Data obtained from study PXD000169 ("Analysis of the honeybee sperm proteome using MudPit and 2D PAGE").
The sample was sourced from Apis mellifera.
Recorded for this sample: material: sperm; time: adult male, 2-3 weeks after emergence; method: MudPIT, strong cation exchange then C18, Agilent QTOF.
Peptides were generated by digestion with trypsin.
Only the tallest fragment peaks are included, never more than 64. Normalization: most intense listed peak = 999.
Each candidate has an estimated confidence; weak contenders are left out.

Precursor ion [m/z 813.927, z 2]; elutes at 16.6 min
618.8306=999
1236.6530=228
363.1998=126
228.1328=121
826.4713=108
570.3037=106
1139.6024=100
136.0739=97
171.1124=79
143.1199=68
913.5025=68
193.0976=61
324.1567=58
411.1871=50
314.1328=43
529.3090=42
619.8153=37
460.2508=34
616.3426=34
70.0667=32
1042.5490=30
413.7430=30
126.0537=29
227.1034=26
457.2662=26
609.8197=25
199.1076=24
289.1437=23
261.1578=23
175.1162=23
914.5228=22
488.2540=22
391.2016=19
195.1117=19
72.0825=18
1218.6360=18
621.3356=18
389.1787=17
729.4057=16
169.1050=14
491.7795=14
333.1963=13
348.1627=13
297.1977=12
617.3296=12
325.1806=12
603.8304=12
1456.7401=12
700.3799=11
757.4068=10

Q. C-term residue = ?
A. R, arginine.

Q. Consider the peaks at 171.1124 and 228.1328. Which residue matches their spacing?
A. Measured gap 57.0204 versus residue mass 57.0215: a match to glycine (G).

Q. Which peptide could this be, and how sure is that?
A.
  AVGYPPESPLSPVSAR: high

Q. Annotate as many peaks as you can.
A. immonium P at 70.0667, immonium V at 72.0825, immonium Y at 136.0739, a2 at 143.1199, b2 at 171.1124, y1 at 175.1162, int(PP) at 195.1117, int(PE-CO) at 199.1076, int(PE) at 227.1034, b3 at 228.1328, int(PES) at 314.1328, int(PPE) at 324.1567, y3 at 333.1963, a4 at 363.1998, b4 at 391.2016, int(PPES) at 411.1871, y8 2+ at 413.7430, y9 2+ at 457.2662, a5 at 460.2508, b5 at 488.2540, y5 at 529.3090, y11 2+ at 570.3037, y12-H2O 2+ at 609.8197, y6 at 616.3426, y12 2+ at 618.8306, y13 2+ at 700.3799, y7 at 729.4057, y8 at 826.4713, y9 at 913.5025, y10 at 1042.5490, y11 at 1139.6024, y12-H2O at 1218.6360, y12 at 1236.6530, y14 at 1456.7401

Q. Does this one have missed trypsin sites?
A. There are none.

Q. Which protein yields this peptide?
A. Keratin-associated protein 16-1-like (LOC113218988, A0A7M7MNB2), residues 87 to 102.